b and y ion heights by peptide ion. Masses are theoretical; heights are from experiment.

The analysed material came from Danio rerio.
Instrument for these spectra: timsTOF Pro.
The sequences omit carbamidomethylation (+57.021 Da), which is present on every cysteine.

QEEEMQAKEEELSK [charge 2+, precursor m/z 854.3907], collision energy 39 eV
234.145, 33 (y2)
258.108, 38 (b2)
347.229, 100 (y3)
387.151, 53 (b3)
476.271, 88 (y4)
516.194, 43 (b4)
605.314, 51 (y5)
647.234, 53 (b5)
734.357, 64 (y6)
775.293, 46 (b6)
846.330, 50 (b7)
862.452, 40 (y7)
933.489, 14 (y8)
974.425, 15 (b8)
1061.547, 26 (y9)
1103.467, 17 (b9)
1192.588, 61 (y10)
1321.630, 15 (y11)
1450.673, 68 (y12)

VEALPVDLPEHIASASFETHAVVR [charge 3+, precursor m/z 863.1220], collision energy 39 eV
229.118, 100 (b2)
274.187, 55 (y2)
300.155, 15 (b3)
413.239, 43 (b4)
444.293, 18 (y4)
510.292, 17 (b5)
523.275, 35 (y9²⁺)
581.352, 9 (y5)
600.817, 42 (b11²⁺)
602.309, 42 (y11²⁺)
609.361, 14 (b6)
637.828, 42 (y12²⁺)
682.399, 15 (y6)
724.388, 19 (b7)
736.393, 17 (b14²⁺)
762.900, 9 (y14²⁺)
811.442, 7 (y7)
827.421, 33 (y15²⁺)
837.472, 15 (b8)
875.947, 8 (y16²⁺)
932.489, 42 (y17²⁺)
958.510, 28 (y8)
990.003, 41 (y18²⁺)
1039.537, 28 (y19²⁺)
1045.542, 23 (y9)
1063.567, 7 (b10)
1072.537, 42 (b20²⁺)
1088.063, 58 (y20²⁺)
1108.055, 28 (b21²⁺)
1116.580, 7 (y10)
1144.605, 23 (y21²⁺)
1157.589, 22 (b22²⁺)
1180.124, 30 (y22²⁺)
1203.612, 7 (y11)
1244.645, 42 (y23²⁺)
1274.649, 20 (y12)
1387.733, 8 (y13)
1524.792, 14 (y14)
1542.816, 14 (b15)

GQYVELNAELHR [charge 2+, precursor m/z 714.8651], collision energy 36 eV
312.178, 23 (y2)
349.151, 100 (b3)
425.262, 69 (y3)
554.305, 84 (y4)
625.342, 98 (y5)
739.385, 90 (y6)
852.469, 39 (y7)
981.511, 18 (y8)
1004.468, 61 (b9)
1080.580, 58 (y9)

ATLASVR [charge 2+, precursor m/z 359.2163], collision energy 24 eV
286.176, 22 (b3)
361.219, 44 (y3)
432.257, 100 (y4)
545.341, 92 (y5)
646.388, 15 (y6)

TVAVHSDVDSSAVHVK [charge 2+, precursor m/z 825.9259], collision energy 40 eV
201.123, 70 (b2)
246.181, 21 (y2)
272.160, 100 (b3)
371.229, 64 (b4)
383.240, 70 (y3)
482.309, 57 (y4)
508.288, 49 (b5)
553.346, 26 (y5)
595.320, 54 (b6)
640.378, 11 (y6)
710.347, 54 (b7)
727.410, 23 (y7)
809.415, 25 (b8)
842.437, 46 (y8)
924.442, 11 (b9)
941.505, 10 (y9)
1011.474, 38 (b10)
1056.532, 21 (y10)
1098.506, 51 (b11)
1143.564, 31 (y11)
1169.543, 40 (b12)
1268.612, 22 (b13)
1280.623, 25 (y12)

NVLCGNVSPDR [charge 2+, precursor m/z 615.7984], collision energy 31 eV
290.146, 35 (y2)
327.203, 39 (b3)
387.199, 62 (y3)
474.231, 100 (y4)
487.233, 37 (b4)
544.255, 26 (b5)
573.299, 41 (y5)
658.298, 42 (b6)
687.342, 62 (y6)
744.363, 44 (y7)
757.366, 48 (b7)
904.394, 34 (y8)
1017.478, 43 (y9)

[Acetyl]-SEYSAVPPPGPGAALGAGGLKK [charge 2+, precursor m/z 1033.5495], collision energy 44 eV
422.156, 10 (b3)
509.188, 100 (b4)
580.225, 39 (b5)
679.293, 44 (b6)
776.346, 29 (b7)
814.515, 31 (y9)
873.399, 45 (b8)
1193.700, 24 (y14)
1290.753, 11 (y15)
1387.806, 24 (y16)

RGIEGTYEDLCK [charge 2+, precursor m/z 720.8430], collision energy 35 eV
307.143, 96 (y2)
327.214, 73 (b3)
420.228, 28 (y3)
456.257, 59 (b4)
535.254, 68 (y4)
614.326, 55 (b6)
664.297, 100 (y5)
777.389, 31 (b7)
906.432, 27 (b8)
1021.458, 12 (b9)
1114.472, 25 (y9)
1134.543, 13 (b10)